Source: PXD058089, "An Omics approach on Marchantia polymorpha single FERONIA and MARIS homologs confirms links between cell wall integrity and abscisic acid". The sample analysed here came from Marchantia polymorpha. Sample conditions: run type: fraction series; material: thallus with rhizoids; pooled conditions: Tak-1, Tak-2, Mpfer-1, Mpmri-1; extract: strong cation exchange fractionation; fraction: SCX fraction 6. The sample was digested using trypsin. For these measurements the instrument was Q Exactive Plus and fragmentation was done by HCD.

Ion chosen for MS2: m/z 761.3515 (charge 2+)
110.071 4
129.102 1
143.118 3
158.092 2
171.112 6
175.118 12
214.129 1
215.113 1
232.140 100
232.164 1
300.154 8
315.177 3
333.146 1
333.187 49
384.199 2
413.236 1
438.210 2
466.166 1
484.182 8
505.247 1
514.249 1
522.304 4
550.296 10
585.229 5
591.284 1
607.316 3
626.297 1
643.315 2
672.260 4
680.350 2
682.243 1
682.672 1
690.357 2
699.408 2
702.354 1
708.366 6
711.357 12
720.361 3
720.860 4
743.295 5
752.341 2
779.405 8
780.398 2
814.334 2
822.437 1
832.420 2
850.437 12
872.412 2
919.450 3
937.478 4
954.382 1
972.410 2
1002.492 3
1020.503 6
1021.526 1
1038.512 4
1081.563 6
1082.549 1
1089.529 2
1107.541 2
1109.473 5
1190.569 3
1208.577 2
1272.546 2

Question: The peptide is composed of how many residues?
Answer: Its length is 15 residues.

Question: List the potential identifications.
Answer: GIEIHGTAASTC[Trioxidation]TGR, probability 0.90

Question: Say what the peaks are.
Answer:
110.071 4 imm(H)
129.102 1 unassigned
143.118 3 a2
158.092 2 y1-NH3
171.112 6 b2
175.118 12 y1
214.129 1 y2-H2O
215.113 1 y2-NH3
232.140 100 y2
232.164 1 unassigned
300.154 8 b3
315.177 3 y3-H2O
333.146 1 unassigned
333.187 49 y3
384.199 2 unassigned
413.236 1 b4
438.210 2 unassigned
466.166 1 y4-H2O
484.182 8 y4
505.247 1 unassigned
514.249 1 unassigned
522.304 4 a5
550.296 10 b5
585.229 5 y5
591.284 1 unassigned
607.316 3 b6
626.297 1 unassigned
643.315 2 unassigned
672.260 4 y6
680.350 2 unassigned
682.243 1 unassigned
682.672 1 unassigned
690.357 2 b7-H2O
699.408 2 unassigned
702.354 1 unassigned
708.366 6 b7
711.357 12 unassigned
720.361 3 unassigned
720.860 4 unassigned
743.295 5 y7
752.341 2 precursor-H2O++
779.405 8 b8
780.398 2 unassigned
814.334 2 y8
822.437 1 unassigned
832.420 2 b9-H2O
850.437 12 b9
872.412 2 unassigned
919.450 3 b10-H2O
937.478 4 b10
954.382 1 y10-H2O
972.410 2 y10
1002.492 3 unassigned
1020.503 6 b11-H2O
1021.526 1 unassigned
1038.512 4 b11
1081.563 6 unassigned
1082.549 1 unassigned
1089.529 2 unassigned
1107.541 2 unassigned
1109.473 5 y11
1190.569 3 unassigned
1208.577 2 unassigned
1272.546 2 b13-H2O